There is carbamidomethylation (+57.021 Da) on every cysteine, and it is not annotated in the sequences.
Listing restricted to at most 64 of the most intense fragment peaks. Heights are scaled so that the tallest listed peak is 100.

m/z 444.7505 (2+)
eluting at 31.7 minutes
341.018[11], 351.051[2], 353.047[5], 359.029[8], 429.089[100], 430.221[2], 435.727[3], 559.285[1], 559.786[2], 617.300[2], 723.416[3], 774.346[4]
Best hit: RPQDLIF, probability 25%
Fragment annotation: b6 at 723.416

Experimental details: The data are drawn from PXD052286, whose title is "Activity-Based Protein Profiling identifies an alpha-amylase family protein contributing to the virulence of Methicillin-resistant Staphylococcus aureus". The sample under study is from Staphylococcus aureus. Sample conditions: strain: USA300 JE2; material: cells; medium: tryptic soy agar with 100 mM MgCl2; time: 24 h growth; extract: streptavidin enrichment of probe-labelled proteins. Digestion was done with trypsin. Setup: LTQ Orbitrap, CID.